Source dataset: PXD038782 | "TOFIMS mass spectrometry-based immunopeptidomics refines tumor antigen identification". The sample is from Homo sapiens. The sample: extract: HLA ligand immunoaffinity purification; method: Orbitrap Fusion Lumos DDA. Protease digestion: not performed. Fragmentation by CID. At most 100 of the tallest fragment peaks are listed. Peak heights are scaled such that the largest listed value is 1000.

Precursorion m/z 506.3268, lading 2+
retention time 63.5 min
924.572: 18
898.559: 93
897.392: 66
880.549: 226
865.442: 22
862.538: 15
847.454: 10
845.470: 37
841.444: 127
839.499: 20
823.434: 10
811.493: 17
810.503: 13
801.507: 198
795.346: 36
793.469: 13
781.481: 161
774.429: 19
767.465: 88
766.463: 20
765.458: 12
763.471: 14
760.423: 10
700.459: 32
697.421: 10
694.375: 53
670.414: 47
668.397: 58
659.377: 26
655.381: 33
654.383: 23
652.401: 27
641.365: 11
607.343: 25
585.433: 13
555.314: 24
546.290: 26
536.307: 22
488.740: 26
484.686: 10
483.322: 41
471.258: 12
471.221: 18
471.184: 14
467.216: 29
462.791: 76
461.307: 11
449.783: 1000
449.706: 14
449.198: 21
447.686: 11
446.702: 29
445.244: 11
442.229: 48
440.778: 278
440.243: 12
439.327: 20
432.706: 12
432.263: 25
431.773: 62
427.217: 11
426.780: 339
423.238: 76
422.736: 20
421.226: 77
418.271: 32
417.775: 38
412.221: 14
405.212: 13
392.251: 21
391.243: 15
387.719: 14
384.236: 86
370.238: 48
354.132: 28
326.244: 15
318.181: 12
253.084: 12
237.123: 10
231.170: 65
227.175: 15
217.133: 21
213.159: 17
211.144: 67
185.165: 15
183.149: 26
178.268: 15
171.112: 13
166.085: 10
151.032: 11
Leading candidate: IPTDKLLVI 99%
Mods: none
Elemental formula: C48H86N10O13
Monoisotopic mass: 1010.6376 Da
Error: +1.4 ppm
Taxon: Homo sapiens
Assignments:
y(2) 231.170
y(5) 585.433
y(6) 700.459
y(7) 801.507
y(8) 898.559
y(8) 2+ 449.783
b(2) 211.144
b(4) 427.217
b(5) 555.314
b(6) 668.397
b(7) 781.481
b(7) 2+ 391.243
b(8) 880.549
b(8) 2+ 440.778
y(2)-H2O 213.159
y(3)-H2O 326.244
y(4)-H2O 439.327
y(7)-H2O 2+ 392.251
b(7)-H2O 763.471
b(8)-H2O 862.538
b(8)-H2O 2+ 431.773
b(8)-NH3 2+ 432.263
a(2) 183.149
int. LL 227.175
int. PTDK 442.229